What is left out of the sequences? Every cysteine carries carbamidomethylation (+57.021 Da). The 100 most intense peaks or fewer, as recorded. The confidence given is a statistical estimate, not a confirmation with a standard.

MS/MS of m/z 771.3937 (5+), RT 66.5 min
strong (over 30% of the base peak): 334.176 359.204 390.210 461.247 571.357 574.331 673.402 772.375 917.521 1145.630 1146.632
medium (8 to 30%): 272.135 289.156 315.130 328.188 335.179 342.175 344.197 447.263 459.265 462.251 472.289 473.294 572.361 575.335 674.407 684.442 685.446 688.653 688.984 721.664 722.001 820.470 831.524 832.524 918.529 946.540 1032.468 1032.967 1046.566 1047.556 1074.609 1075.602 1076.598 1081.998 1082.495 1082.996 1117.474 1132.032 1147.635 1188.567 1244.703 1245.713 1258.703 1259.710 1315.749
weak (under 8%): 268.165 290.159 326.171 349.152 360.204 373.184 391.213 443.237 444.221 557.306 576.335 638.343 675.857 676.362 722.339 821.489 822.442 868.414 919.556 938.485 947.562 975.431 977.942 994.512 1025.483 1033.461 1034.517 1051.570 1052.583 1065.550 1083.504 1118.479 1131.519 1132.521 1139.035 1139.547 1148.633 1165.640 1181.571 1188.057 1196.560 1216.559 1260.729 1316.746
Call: AYVIVNDSCYHQLVSHWLNTHAVVEPFVIATNR
Reliability: 0.90
Modified residues: only the fixed ones
Precursor mass error: +3.0 ppm
Explained intensity: 54%
Bond coverage: 13 of 32
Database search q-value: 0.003
Identified fragments: y2-NH3 272.135, y2 289.156, y2 isotope 290.159, int. VEP 326.171, int. VVE 328.188, b3 334.176, b3 isotope 335.179, int. PFV 344.197, y3-NH3 373.184, y3 390.210, y3 isotope 391.213, y4-H2O 443.237, y4-NH3 444.221, b4 447.263, y8++ 459.265, y4 461.247, y4 isotope 462.251, y5-NH3 557.306, y5 574.331, y5 isotope 575.335, y5 2nd isotope 576.335, y6 673.402, y6 isotope 674.407, y7 820.470, y8 917.521, y8 isotope 918.529, y9 1046.566, y10 1145.630, y10 isotope 1146.632, y10 2nd isotope 1147.635, y10 3rd isotope 1148.633, y11 1244.703, y11 isotope 1245.713, y12 1315.749, y12 isotope 1316.746

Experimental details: Protein cleavage by trypsin. Fragment ions were generated by HCD.